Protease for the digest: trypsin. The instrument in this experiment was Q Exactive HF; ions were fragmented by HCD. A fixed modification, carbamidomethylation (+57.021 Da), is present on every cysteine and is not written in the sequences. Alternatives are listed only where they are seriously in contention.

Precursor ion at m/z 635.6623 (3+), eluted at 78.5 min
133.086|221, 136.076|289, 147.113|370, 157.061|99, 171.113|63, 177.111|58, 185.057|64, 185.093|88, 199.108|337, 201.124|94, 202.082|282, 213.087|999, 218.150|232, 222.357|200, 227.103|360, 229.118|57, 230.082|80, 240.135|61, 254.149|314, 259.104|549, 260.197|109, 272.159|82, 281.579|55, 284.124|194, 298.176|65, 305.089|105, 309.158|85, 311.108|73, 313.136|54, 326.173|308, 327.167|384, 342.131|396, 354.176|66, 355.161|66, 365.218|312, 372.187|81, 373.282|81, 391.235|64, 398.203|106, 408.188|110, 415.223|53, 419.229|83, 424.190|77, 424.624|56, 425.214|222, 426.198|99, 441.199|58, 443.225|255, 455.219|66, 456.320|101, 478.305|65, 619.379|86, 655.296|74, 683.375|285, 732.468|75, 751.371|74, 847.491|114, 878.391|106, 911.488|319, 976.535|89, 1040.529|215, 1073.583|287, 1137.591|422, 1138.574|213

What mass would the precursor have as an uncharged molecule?
Subtract 1.00728 from the m/z and multiply the result by 3: 1903.965 Da.

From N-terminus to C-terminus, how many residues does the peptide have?
Length: 17 residues.

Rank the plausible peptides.
SNGLAPDLPEDLYM[Oxidation]LIK (confidence 99%)

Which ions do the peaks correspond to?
[(259.10, "b3"), (1137.59, "y9"), (342.13, "int. PED"), (147.11, "y1"), (911.49, "y7"), (326.17, "int. PDL"), (136.08, "Y immonium"), (1073.58, "y9-CH4SO"), (683.38, "y5"), (202.08, "b2"), (443.23, "b5"), (425.21, "b5-H2O"), (1040.53, "y8"), (284.12, "int. APD"), (847.49, "y7-CH4SO"), (260.20, "y2"), (456.32, "y4-CH4SO"), (426.20, "b5-NH3"), (976.54, "y8-CH4SO"), (619.38, "y5-CH4SO"), (372.19, "b4"), (373.28, "y3"), (424.19, "int. LYM[Oxidation]"), (732.47, "y6-CH4SO"), (751.37, "b8-NH3"), (655.30, "b7"), (354.18, "b4-H2O"), (355.16, "b4-NH3"), (185.06, "b2-NH3")]

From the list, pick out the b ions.
b2, b3, b4, b5 and b7.

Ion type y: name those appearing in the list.
y1, y2, y3, y5, y7, y8 and y9.

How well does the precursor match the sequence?
theoretical_mz=635.6606; error=+2.6 ppm.